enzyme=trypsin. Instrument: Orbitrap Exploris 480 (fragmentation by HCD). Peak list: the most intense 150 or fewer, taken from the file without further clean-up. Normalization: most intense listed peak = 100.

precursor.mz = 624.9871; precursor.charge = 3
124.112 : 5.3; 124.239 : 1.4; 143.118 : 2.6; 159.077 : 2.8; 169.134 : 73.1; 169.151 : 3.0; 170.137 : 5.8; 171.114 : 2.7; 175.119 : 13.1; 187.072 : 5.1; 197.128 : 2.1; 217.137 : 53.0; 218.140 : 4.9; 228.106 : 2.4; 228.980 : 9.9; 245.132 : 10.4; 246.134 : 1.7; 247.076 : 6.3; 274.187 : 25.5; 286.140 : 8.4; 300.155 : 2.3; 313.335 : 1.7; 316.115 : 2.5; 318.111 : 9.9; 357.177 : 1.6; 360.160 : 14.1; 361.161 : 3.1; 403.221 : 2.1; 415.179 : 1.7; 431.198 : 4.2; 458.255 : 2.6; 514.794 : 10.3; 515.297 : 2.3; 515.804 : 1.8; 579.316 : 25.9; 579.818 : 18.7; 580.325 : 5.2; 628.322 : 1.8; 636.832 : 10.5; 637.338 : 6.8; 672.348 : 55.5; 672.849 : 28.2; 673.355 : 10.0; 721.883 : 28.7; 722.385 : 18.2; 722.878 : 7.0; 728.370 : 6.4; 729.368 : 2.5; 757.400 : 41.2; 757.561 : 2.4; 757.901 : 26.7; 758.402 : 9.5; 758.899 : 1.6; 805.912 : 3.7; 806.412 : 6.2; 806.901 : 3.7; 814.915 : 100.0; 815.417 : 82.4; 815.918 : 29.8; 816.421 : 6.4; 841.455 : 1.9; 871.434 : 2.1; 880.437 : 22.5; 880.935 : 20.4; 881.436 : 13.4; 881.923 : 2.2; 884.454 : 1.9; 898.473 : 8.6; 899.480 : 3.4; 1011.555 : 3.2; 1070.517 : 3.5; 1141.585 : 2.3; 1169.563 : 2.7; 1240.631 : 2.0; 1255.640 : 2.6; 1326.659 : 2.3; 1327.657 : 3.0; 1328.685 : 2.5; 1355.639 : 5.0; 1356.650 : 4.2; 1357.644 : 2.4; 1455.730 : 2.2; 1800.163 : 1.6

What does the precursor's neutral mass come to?
M = (m/z − 1.00728) × 3 = 1871.939 Da.

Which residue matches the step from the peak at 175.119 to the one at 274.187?
It works out to 99.068, which fits valine (V) (residue mass 99.068).

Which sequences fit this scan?
1) LMDAVADELGLGREEVR: 0.99

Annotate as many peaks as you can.
y1 = 175.12, y2 = 274.19, y8²⁺ = 458.26, y9²⁺ = 514.79, y10²⁺ = 579.32, y11²⁺ = 636.83, y12²⁺ = 672.35, y13²⁺ = 721.88, y14²⁺ = 757.40, y15²⁺ = 814.92, y16²⁺ = 880.44, b2 = 245.13, b3 = 360.16, b4 = 431.20, y6-NH3 = 728.37, y7-NH3 = 841.46, y8-NH3 = 898.47, y9-NH3 = 1011.56, y11-NH3 = 1255.64, y11-NH3²⁺ = 628.32, y12-NH3 = 1326.66, y15-H2O²⁺ = 805.91, y15-NH3²⁺ = 806.41, y16-H2O²⁺ = 871.43, a2 = 217.14, int(AV-CO) = 143.12, int(DA-CO) = 159.08, int(AV) = 171.11, int(DA) = 187.07, int(MD) = 247.08, int(DAV) = 286.14, int(ELG) = 300.16, int(ADE) = 316.12, int(MDA) = 318.11, int(DAVA) = 357.18, int(VADE) = 415.18, a2+i = 218.14, b2+i = 246.13, b3+i = 361.16, y9²⁺+i = 515.30, y10²⁺+i = 579.82, y10²⁺+2i = 580.33, y11²⁺+i = 637.34, y12²⁺+i = 672.85, y12²⁺+2i = 673.36, y13²⁺+i = 722.39, y6-NH3+i = 729.37, y14²⁺+i = 757.90, y14²⁺+2i = 758.40, y14²⁺+3i = 758.90, y15²⁺+i = 815.42, y15²⁺+2i = 815.92, y15²⁺+3i = 816.42, y16²⁺+i = 880.94, y16²⁺+2i = 881.44, y8-NH3+i = 899.48, y12-NH3+i = 1327.66

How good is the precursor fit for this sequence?
Computed m/z 624.9876, giving -0.9 ppm error.